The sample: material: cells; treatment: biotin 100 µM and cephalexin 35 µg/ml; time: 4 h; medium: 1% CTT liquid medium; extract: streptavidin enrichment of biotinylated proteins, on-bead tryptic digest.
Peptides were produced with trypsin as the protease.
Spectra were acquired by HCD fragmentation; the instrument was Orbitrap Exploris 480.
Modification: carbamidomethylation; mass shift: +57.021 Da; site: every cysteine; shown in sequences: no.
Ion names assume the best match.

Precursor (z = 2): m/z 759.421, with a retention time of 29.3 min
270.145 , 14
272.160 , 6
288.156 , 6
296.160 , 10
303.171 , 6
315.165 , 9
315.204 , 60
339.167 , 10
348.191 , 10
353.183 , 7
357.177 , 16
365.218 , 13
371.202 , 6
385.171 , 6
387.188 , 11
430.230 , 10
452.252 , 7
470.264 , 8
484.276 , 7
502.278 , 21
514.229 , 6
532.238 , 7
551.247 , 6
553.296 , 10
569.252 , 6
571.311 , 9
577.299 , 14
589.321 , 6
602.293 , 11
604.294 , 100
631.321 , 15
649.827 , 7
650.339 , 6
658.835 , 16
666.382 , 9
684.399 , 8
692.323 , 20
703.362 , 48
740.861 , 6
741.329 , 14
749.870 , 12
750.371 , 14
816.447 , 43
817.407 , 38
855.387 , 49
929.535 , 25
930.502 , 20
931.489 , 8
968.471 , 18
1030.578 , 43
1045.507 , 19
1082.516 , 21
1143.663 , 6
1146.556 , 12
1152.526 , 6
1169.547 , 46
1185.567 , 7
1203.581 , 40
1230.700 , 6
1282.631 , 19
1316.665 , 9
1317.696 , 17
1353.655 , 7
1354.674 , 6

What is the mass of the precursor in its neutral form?
The calculation (m/z − 1.00728) × 2 returns 1516.827 Da.

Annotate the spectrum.
270.15  b3-H2O
288.16  b3
357.18  b4-H2O
470.26  b5-H2O
571.31  b6-H2O
589.32  b6
604.29  y6
684.40  b7-H2O
703.36  y7
816.45  y8
929.54  y9
1030.58  y10
1143.66  y11
1230.70  y12

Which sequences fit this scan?
#1 SLSSLTLLVPSDASK - very high, 99%
Probably mixed in: EALGTDIWEHFAK, charge 2, m/z 758.87; its peaks: y3 365.22, y4 502.28, y5 631.32, y8 1045.51, y9 1146.56, b10 1152.53, y10 1203.58, y11 1316.67